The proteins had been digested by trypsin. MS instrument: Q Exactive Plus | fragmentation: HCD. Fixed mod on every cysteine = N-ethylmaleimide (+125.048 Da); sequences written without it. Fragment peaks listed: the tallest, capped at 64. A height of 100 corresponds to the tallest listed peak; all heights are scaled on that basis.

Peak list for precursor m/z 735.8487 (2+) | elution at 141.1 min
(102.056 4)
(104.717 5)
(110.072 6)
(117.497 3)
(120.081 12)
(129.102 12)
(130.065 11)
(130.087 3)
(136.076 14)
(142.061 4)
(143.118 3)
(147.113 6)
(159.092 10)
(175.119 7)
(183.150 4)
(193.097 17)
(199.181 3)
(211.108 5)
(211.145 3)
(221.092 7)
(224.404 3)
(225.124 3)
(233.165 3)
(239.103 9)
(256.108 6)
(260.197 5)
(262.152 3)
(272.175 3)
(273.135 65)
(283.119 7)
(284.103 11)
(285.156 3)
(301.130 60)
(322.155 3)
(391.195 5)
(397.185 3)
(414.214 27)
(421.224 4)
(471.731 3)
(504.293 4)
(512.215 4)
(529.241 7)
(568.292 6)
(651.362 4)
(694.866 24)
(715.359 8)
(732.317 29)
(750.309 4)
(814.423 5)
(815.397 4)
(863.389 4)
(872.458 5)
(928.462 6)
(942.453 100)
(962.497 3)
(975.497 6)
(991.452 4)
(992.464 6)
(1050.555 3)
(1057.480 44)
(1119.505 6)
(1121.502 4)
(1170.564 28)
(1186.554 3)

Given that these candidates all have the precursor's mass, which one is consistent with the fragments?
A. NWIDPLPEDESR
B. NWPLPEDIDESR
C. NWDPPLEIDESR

It's A: NWIDPLPEDESR.

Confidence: 0.99
Annotation: 942.453 y8, 273.135 a2, 301.130 b2, 1057.480 y9, 732.317 y6, 1170.564 y10, 414.214 b3, 284.103 b2-NH3, 159.092 Imm-W, 283.119 b2-H2O, 529.241 b4, 175.119 y1, 391.195 y3, 512.215 b4-NH3, 183.150 internal-PL-CO, 102.056 Imm-E, 262.152 y2, 471.731 y8++, 397.185 b3-NH3, 211.145 internal-PL